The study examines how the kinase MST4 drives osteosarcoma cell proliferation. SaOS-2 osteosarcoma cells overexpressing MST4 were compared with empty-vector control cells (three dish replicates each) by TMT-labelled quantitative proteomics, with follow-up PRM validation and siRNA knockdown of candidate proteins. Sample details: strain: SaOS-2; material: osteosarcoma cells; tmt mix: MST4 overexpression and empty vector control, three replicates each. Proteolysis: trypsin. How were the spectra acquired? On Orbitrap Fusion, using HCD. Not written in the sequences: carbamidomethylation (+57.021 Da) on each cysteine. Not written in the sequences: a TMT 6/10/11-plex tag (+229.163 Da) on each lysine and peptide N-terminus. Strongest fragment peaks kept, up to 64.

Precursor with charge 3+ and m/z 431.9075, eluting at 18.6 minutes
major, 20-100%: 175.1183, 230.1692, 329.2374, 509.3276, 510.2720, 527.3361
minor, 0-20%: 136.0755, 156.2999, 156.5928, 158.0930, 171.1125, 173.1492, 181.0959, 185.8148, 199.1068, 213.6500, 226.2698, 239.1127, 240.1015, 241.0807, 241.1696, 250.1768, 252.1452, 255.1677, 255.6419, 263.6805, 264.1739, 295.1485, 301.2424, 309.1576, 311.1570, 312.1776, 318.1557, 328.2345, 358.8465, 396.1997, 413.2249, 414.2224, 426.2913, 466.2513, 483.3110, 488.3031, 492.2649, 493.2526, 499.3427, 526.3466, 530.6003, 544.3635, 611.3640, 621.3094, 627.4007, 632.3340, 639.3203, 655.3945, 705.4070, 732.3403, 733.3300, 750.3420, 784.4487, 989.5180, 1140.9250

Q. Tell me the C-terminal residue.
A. R, arginine.

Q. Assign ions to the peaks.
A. 329.2374 (b1), 510.2720 (y4), 175.1183 (y1), 509.3276 (b3-H2O), 527.3361 (b3), 230.1692 (intact tag), 413.2249 (y3), 301.2424 (a1), 312.1776 (y2), 255.6419 (y4++), 655.3945 (b4), 639.3203 (y5), 295.1485 (y2-NH3), 493.2526 (y4-NH3), 492.2649 (y4-H2O), 627.4007 (a4), 621.3094 (y5-H2O), 171.1125 (PT-CO internal), 499.3427 (a3), 396.1997 (y3-NH3), 750.3420 (y6-NH3), 426.2913 (b2), 158.0930 (y1-NH3), 239.1127 (TH internal), 311.1570 (y5-H2O++), 199.1068 (PT internal), 784.4487 (b5), 181.0959 (PT-H2O internal), 156.5928 (y2++)

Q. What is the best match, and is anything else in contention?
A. VPTQEPTHR
Chance of being right: 0.99
Alternative assignments: n/a

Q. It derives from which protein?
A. KN motif and ankyrin repeat domain-containing protein 2 (KANK2, Q63ZY3), residues 447 to 455.

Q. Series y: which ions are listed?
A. y1, y2, y3, y4 and y5.